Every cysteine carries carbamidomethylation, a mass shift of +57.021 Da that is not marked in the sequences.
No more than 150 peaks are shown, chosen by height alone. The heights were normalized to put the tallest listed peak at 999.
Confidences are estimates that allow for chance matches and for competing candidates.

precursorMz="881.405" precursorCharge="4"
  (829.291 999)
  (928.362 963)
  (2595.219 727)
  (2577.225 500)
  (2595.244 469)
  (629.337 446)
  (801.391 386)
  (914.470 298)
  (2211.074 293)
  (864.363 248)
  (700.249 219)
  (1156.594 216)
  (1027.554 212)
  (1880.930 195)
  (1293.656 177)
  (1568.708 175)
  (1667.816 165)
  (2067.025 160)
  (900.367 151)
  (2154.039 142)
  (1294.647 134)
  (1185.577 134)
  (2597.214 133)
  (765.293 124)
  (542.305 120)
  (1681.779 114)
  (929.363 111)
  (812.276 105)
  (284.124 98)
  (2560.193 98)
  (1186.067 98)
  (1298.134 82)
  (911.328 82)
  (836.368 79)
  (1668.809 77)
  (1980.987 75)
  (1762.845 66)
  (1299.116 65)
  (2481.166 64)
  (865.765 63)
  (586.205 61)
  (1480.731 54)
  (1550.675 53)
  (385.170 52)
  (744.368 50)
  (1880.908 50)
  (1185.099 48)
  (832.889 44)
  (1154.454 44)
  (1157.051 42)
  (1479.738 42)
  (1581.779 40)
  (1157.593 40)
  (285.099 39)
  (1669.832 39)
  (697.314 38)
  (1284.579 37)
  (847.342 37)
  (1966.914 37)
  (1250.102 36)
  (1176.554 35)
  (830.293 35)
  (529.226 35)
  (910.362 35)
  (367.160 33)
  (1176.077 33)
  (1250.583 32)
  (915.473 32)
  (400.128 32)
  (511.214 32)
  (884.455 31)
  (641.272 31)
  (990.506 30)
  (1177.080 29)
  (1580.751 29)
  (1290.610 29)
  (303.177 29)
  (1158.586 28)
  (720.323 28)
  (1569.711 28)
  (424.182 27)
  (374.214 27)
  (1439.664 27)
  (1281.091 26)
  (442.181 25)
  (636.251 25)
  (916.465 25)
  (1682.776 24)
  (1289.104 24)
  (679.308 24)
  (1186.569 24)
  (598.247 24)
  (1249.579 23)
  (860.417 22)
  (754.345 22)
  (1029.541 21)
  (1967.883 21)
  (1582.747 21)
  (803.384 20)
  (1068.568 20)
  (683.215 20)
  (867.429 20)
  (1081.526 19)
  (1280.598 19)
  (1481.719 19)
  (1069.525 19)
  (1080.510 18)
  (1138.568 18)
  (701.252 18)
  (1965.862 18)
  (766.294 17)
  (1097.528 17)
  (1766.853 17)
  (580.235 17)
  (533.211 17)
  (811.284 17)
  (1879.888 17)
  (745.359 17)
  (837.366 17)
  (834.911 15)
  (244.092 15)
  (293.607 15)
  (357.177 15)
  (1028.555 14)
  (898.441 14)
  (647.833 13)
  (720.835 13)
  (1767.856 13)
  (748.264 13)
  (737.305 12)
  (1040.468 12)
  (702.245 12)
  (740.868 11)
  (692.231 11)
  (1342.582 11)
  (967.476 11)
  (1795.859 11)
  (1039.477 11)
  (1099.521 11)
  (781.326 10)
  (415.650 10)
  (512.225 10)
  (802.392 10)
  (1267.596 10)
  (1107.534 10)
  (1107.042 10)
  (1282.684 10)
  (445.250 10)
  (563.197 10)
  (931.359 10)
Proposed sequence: HM[Oxidation]DWNEVPEGTGSSVNVSTWHEIIGDSPAAAGR
Estimated confidence: near certain
Could also be: none close
Elemental formula: C150H224N44O53S | Monoisotopic mass: 3521.5906 Da | Protein: AMP-dependent synthetase/ligase domain-containing protein (SMACR_03238, A0A8S8ZUA7) | Organism: Sordaria macrospora
Annotated peaks:
244.092 → int NE
284.124 → int PEG
285.099 → b2
293.607 → b4^2+
303.177 → y3
374.214 → y4
385.170 → int PEGT
400.128 → b3
445.250 → y5
512.225 → int STWH
529.226 → int PEGTGS
542.305 → y6
586.205 → b4
629.337 → y7
636.251 → b5-64
683.215 → b5-17
700.249 → b5
701.252 → b5 isotope
744.368 → y8
765.293 → b6-64
766.294 → b6-64 isotope
801.391 → y9
802.392 → y9 isotope
811.284 → b6-18
812.276 → b6-17
829.291 → b6
830.293 → b6 isotope
864.363 → b7-64
865.765 → y26^3+
900.367 → a7
910.362 → b7-18
911.328 → b7-17
914.470 → y10
915.473 → y10 isotope
928.362 → b7
929.363 → b7 isotope
990.506 → y19^2+
1027.554 → y11
1028.555 → y11 isotope
1097.528 → y22-17^2+
1138.568 → y12-18
1154.454 → b9
1156.594 → y12
1157.593 → y12 isotope
1176.077 → y24-18^2+
1176.554 → y24-17^2+
1249.579 → y25^2+
1289.104 → y26-18^2+
1293.656 → y13
1298.134 → y26^2+
1479.738 → y14
1480.731 → y14 isotope
1667.816 → y16
1668.809 → y16 isotope
1766.853 → y17
1767.856 → y17 isotope
1880.930 → y18
2067.025 → y20
2154.039 → y21
2211.074 → y22
2481.166 → y25-17
2577.225 → y26-18
2595.244 → y26

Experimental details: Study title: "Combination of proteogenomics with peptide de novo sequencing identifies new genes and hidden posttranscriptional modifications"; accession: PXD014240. Species of origin: Sordaria macrospora. Cleavage enzyme: trypsin.